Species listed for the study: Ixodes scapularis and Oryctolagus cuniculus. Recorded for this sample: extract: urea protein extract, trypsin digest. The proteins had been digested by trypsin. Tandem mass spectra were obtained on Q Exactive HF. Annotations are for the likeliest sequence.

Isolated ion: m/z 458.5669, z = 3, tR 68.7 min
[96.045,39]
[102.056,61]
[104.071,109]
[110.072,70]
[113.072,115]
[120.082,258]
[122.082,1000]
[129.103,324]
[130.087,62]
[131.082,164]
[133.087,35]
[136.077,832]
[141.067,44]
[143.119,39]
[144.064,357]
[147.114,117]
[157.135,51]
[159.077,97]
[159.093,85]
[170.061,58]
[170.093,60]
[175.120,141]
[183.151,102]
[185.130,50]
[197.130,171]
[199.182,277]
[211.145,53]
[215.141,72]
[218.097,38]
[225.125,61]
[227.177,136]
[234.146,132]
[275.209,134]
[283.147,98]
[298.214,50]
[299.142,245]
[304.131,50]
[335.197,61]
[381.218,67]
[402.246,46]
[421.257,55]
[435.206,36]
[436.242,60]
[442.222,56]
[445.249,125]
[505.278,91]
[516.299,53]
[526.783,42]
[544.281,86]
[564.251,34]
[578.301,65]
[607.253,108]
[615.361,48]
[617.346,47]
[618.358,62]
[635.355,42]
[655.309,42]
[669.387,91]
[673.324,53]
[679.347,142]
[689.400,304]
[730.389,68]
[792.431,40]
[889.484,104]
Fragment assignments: 129.10 -> y1-H2O | 130.09 -> y1-NH3 | 131.08 -> a2 | 136.08 -> Y immonium | 141.07 -> b2-H2O | 147.11 -> y1 | 159.08 -> b2 | 275.21 -> y2 | 304.13 -> b3-H2O | 436.24 -> y8-H2O++ | 445.25 -> y8++ | 526.78 -> y9++ | 564.25 -> b5-H2O | 578.30 -> y5 | 679.35 -> y6 | 792.43 -> y7 | 889.48 -> y8
Leading candidate: GTYYPLTGMDKK
Match probability: 0.99
Share of listed intensity explained: 31% | Backbone bonds with an ion: 8 of 11 | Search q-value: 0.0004 | From protein: Arginine kinase (A0A4D5RY41)